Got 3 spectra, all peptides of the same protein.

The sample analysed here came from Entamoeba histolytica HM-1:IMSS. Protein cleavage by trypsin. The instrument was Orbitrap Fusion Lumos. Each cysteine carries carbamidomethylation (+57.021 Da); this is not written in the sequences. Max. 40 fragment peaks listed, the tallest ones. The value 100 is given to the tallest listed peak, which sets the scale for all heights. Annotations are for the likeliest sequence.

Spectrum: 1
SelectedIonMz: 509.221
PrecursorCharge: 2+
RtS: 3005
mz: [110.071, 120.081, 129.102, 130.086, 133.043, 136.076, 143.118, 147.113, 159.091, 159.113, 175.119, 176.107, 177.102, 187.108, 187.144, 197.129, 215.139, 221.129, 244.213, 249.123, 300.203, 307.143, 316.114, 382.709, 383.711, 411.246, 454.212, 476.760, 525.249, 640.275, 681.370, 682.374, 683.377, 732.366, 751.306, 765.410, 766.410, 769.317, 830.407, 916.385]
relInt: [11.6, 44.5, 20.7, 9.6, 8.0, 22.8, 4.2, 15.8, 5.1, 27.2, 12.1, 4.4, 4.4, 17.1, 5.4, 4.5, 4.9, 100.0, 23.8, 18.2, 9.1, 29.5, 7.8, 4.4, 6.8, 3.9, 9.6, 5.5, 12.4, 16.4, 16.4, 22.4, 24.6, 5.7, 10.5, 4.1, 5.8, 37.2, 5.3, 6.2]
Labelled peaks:
147.113,y1 +K
307.143,y2 +C
454.212,y3 +F
525.249,y4 +A
640.275,y5 +D
769.317,y6 +E
916.385,y7 +F
249.123,b2 +TF
129.102,y1-H2O
130.086,y1-NH3
751.306,y6-H2O
221.129,a2
316.114,internal EDA
120.081,imm F
133.043,imm C(cam)
Sequence: TFEDAFCK (99%)

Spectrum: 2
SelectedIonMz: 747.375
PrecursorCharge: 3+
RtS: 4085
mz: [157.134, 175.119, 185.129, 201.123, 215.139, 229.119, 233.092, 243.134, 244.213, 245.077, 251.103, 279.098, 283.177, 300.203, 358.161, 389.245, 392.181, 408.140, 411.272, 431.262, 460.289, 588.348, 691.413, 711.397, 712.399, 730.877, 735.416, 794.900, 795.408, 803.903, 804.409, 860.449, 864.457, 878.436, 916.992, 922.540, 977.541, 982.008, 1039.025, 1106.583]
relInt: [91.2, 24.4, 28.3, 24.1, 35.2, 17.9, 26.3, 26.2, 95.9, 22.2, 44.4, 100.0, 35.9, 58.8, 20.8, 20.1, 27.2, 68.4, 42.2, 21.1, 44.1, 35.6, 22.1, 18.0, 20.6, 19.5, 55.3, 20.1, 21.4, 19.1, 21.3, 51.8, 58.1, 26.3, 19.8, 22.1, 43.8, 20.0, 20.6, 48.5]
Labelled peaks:
175.119,y1 +R
460.289,y4 +AIT
588.348,y5 +Q
735.416,y6 +F
864.457,y7 +E
977.541,y8 +L
1106.583,y9 +E
803.903,y13++
860.449,y14++ +L
916.992,y15++ +I
1039.025,y17++ +DE
279.098,b2 +YD
408.140,b3 +E
730.877,y12-NH3++
794.900,y13-H2O++
251.103,a2
157.134,internal AI-CO
185.129,internal AI
215.139,internal IT
243.134,internal EI
245.077,internal DE
358.161,internal DEI
795.408,y13-H2O++ M+1
804.409,y13++ M+1
Sequence: YDEILEQDKELEFQAITR (99%)

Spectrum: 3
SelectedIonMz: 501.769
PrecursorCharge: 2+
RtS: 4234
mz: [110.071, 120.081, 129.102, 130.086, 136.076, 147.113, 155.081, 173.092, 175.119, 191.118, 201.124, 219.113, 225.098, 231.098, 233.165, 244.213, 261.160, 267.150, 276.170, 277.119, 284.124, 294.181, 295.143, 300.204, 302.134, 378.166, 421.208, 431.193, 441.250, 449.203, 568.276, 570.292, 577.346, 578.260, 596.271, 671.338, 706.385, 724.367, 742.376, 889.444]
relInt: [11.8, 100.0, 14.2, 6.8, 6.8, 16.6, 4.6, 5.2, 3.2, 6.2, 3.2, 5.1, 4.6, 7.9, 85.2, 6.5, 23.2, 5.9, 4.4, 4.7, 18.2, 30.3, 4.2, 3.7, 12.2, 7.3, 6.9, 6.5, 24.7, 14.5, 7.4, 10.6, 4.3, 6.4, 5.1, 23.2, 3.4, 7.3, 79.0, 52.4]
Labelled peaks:
147.113,y1 +K
294.181,y2 +F
441.250,y3 +F
570.292,y4 +E
671.338,y5 +T
742.376,y6 +A
889.444,y7 +F
261.160,b2 +IF
129.102,y1-H2O
130.086,y1-NH3
276.170,y2-H2O
724.367,y6-H2O
233.165,a2
155.081,internal AT-H2O
173.092,internal AT
191.118,internal FA-CO
219.113,internal FA
231.098,internal TE
267.150,internal FF-CO
277.119,internal EF
284.124,internal ATE-H2O
295.143,internal FF
302.134,internal ATE
378.166,internal TEF
449.203,internal FATE
120.081,imm F
Sequence: IFATEFFK (99%)

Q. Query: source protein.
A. Cullin, putative (EHI_118180, C4LZ01).

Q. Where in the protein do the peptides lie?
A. TFEDAFCK (194-201), IFATEFFK (209-216), YDEILEQDKELEFQAITR (269-286).

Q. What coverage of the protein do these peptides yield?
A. Residue count: 34 covered of 741 total (5%).